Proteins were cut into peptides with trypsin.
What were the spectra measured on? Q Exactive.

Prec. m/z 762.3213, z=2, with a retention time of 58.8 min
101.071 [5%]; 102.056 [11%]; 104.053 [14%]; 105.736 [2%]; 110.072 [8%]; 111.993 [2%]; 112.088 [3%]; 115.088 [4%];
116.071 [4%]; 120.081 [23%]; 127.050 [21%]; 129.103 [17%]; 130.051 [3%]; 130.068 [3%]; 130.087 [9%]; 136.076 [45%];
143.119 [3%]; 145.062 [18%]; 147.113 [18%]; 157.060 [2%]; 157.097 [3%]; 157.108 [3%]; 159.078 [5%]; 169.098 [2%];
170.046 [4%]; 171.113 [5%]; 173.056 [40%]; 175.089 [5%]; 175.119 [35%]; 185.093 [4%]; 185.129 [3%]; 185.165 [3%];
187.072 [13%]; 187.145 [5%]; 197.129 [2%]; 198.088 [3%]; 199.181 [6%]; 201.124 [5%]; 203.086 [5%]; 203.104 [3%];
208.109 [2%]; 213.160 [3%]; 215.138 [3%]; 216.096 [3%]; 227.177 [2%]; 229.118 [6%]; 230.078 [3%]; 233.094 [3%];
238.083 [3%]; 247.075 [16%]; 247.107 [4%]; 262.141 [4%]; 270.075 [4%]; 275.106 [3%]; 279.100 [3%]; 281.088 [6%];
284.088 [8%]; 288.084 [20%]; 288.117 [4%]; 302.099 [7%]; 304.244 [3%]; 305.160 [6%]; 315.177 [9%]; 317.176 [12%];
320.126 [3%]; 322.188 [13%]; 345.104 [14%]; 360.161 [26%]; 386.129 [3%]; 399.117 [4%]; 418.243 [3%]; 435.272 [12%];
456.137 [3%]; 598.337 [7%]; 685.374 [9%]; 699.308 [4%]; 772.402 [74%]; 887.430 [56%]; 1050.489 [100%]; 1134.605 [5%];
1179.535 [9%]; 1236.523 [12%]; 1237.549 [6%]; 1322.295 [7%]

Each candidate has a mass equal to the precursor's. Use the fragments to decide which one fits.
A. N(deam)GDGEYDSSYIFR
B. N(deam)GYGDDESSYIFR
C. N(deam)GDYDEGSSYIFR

A. Matches (b and y ions) = 12 for A, 7 for B and 8 for C.

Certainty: very strong
Fragment matches: {"102.056": "imm E", "112.088": "imm R-NH3", "120.081": "imm F", "136.076": "imm Y", "145.062": "a2", "157.108": "y1-H2O", "159.078": "internal GE-CO", "173.056": "b2", "175.119": "y1", "187.072": "internal GE", "230.078": "internal GDG", "270.075": "b3-H2O", "279.100": "internal YD", "284.088": "internal DGE-H2O", "288.084": "b3", "302.099": "internal DGE", "305.160": "y2-NH3", "322.188": "y2", "345.104": "b4", "418.243": "y3-NH3", "435.272": "y3", "456.137": "b5-H2O", "598.337": "y4", "685.374": "y5", "772.402": "y6", "887.430": "y7", "1050.489": "y8", "1179.535": "y9"}